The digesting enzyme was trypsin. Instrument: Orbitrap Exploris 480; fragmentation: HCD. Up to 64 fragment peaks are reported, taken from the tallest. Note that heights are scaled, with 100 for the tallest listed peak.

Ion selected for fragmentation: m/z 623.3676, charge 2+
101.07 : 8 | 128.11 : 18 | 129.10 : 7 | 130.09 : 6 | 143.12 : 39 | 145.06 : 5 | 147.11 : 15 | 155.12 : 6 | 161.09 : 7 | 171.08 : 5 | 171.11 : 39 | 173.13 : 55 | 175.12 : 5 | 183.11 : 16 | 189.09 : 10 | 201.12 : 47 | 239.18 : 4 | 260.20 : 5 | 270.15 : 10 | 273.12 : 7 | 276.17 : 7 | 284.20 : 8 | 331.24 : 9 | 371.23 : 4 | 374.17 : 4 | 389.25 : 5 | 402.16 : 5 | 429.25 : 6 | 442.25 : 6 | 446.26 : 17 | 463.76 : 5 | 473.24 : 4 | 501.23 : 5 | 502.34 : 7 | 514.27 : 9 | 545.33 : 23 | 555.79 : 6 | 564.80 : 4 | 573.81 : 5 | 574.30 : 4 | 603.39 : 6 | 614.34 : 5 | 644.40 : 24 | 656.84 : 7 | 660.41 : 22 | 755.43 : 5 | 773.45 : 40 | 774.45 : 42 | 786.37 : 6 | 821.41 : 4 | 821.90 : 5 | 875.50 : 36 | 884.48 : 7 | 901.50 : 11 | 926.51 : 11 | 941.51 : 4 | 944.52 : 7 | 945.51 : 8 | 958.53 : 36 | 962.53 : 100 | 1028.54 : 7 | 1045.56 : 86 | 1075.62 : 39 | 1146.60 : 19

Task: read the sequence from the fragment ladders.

The neutral mass is 1244.721 Da for the 2+ precursor at m/z 623.3676.

y series, read from the C-terminus, beginning at water plus a proton (19.018):
y1 175.12: +156.10 = R
y2 276.17: +101.05 = T
y3 389.25: +113.08 = L/I
y4 502.34: +113.09 = L/I
y5 603.39: +101.05 = T
y6 660.41: +57.02 = G
y7 774.45: +114.04 = N
y8 875.50: +101.05 = T
y9 962.53: +87.03 = S
y10 1075.62: +113.09 = L/I
From: last y ion; to: whole peptide (MH+); difference: 170.11 = a gap consistent with A + V, or G + L/I

Reading the b ions from the N-terminus, with a proton (1.007) as the start:
b2 171.11: +170.10 = a gap consistent with A + V, or G + L/I
b3 284.20: +113.09 = L/I
b4 371.23: +87.03 = S

What the steps support is <170.10>LSTNGTLLTR; they leave the rest open. Mass does not tell L from I, so L stands for either.

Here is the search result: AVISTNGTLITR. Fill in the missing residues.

The gap of 170.10 is AV, calculated 170.106.
Peptide mass: 1244.709 Da (calculated).

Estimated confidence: 0.99
Ions assigned:
m/z 143.12: a2+
m/z 171.11: b2+
m/z 175.12: y1+
m/z 273.12: internal TNG
m/z 276.17: y2+
m/z 284.20: b3+
m/z 371.23: b4+
m/z 374.17: internal TNGT
m/z 389.25: y3+
m/z 429.25: y8-H2O++
m/z 502.34: y4+
m/z 603.39: y5+
m/z 660.41: y6+
m/z 774.45: y7+
m/z 875.50: y8+
m/z 944.52: y9-H2O+
m/z 945.51: y9-NH3+
m/z 962.53: y9+
m/z 1075.62: y10+